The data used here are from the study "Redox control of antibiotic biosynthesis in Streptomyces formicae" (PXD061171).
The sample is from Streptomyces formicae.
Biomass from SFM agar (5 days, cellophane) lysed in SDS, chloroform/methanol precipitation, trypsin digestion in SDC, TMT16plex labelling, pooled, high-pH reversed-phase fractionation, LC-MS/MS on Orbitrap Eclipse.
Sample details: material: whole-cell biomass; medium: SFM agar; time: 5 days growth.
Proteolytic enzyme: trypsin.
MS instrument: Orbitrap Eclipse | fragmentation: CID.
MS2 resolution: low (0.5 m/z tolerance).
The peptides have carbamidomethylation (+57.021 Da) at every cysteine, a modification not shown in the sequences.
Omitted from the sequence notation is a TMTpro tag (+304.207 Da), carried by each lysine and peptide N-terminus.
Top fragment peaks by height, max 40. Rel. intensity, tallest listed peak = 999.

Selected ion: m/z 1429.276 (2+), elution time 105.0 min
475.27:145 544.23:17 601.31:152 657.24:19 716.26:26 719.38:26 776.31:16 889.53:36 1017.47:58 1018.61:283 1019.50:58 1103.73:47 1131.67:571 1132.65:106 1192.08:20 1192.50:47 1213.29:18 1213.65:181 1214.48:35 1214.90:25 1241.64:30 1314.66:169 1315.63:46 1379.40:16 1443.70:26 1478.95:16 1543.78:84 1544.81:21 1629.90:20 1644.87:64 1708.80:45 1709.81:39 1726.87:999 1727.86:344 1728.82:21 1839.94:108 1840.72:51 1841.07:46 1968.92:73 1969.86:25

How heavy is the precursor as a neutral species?
2856.537 Da, obtained as 2 × (m/z − 1.00728).

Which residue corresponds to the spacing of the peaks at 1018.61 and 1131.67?
The residue matching the gap of 113.06 is leucine or isoleucine (L/I), residue mass 113.08.

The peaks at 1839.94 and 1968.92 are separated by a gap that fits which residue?
Gap of 128.98 observed, consistent with residue mass 129.04 for glutamate (E).

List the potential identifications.
1. AVPFGLEIPWETPVTSIDGQQLR: confident, 99%

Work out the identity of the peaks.
y5 601.31 | y6 716.26 | y9 1017.47 | y11 1213.65 | y12 1314.66 | y13 1443.70 | y14 1629.90 | y15 1726.87 | y16 1839.94 | y17 1968.92 | y22^2 1241.64 | b2 475.27 | b4 719.38 | b6 889.53 | b7 1018.61 | b8 1131.67 | b11 1543.78 | b12 1644.87 | y15-H2O 1708.80 | a8 1103.73 | b7 M+1 1019.50 | b8 M+1 1132.65 | y11 M+1 1214.48 | y12 M+1 1315.63 | b11 M+1 1544.81 | y15 M+1 1727.86 | y17 M+1 1969.86

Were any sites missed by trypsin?
None present.

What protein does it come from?
Putative sporulation-control protein (KY5_1696, A0A291Q5K7), residues 91 to 113.

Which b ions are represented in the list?
b2, b4, b6, b7, b8, b11 and b12.

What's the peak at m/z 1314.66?
For m/z 1314.66, the assignment is y12: the last 12 residues (TPVTSIDGQQLR), charge 1+.